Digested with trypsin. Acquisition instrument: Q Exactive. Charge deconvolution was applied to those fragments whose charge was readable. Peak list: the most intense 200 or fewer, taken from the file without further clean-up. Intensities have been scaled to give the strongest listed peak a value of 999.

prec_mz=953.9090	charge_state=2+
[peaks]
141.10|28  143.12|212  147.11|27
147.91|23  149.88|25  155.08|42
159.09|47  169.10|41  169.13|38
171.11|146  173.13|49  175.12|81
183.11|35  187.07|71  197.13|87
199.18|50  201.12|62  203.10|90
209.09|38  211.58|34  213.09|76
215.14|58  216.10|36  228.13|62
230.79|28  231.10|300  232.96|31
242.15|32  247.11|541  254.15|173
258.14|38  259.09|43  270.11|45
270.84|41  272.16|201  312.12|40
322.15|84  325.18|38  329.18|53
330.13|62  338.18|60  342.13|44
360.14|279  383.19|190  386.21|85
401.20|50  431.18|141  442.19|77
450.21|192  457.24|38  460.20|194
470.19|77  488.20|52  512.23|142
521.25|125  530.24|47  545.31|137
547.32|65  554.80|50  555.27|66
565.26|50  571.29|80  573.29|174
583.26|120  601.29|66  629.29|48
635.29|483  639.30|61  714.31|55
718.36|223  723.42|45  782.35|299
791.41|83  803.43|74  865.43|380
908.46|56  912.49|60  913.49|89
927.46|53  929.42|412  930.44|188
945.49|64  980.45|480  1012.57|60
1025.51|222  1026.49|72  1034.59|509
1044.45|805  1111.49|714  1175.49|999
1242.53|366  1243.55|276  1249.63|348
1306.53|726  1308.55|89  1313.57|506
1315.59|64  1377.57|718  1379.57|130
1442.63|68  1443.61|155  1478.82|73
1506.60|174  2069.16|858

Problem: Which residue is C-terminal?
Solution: R = arginine.

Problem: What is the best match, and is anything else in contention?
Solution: GITEEAMMDFFNAQM(+15.99)R
How sure: confident

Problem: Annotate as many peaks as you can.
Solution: 143.12 a2 | 171.11 b2 | 175.12 y1 | 254.15 b3-H2O | 272.16 b3 | 312.12 int(EEA-H2O) | 322.15 y2 | 330.13 int(EEA) | 342.13 int(TEE-H2O) | 360.14 int(TEE) | 383.19 b4-H2O | 386.21 y3-CH4SO | 401.20 b4 | 431.18 int(TEEA) | 450.21 y3 | 512.23 b5-H2O | 521.25 y4 | 530.24 b5 | 571.29 y5-CH4SO | 573.29 a6 | 583.26 b6-H2O | 601.29 b6 | 635.29 y5 | 714.31 b7-H2O | 782.35 y6 | 865.43 y7-CH4SO | 929.42 y7 | 980.45 y8-CH4SO | 1044.45 y8 | 1111.49 y9-CH4SO | 1175.49 y9 | 1242.53 y10-CH4SO | 1306.53 y10 | 1313.57 y11-CH4SO | 1377.57 y11 | 1506.60 y12

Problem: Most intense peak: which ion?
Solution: The peak at m/z 1175.49 belongs to y9, i.e. the last 9 residues (MDFFNAQMR), charge 1+.

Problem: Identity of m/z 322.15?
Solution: The signal at m/z 322.15 corresponds to y2, namely the last 2 residues (MR), charge 1+.

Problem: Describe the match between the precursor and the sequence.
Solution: theoretical_mz=953.9102; error=-1.3 ppm.

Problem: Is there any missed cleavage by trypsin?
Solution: Count: 0.